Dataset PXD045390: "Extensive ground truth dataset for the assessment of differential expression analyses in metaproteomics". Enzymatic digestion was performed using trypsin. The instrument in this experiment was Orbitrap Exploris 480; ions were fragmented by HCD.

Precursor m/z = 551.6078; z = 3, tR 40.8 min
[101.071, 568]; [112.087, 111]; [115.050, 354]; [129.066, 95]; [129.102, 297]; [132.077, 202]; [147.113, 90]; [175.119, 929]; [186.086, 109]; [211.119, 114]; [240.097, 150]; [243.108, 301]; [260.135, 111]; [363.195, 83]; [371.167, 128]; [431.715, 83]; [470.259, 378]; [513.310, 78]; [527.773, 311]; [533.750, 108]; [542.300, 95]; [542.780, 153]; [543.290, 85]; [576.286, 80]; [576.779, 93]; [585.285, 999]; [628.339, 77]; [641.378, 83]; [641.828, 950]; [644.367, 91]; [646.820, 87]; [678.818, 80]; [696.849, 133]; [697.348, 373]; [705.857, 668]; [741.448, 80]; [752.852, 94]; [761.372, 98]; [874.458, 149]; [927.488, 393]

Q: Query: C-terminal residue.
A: Arginine [R].

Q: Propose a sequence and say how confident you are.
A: GGQQIDDTLAAHRDR 99%

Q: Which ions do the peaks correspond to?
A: 585.285 [y10(2+)], 641.828 [y11(2+)], 175.119 [y1], 705.857 [y12(2+)], 101.071 [Imm-Q], 470.259 [y8(2+)], 697.348 [y12-NH3(2+)], 115.050 [b2], 527.773 [y9(2+)], 243.108 [b3], 696.849 [y12-H2O(2+)], 371.167 [b4], 112.087 [Imm-R-NH3], 186.086 [int GQ], 761.372 [y13-NH3(2+)], 576.779 [y10-NH3(2+)], 363.195 [y6(2+)], 576.286 [y10-H2O(2+)]

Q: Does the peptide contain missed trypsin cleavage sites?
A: Yes: after R13 (1 in all).

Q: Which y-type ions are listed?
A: y1, y6, y8, y9, y10, y11 and y12.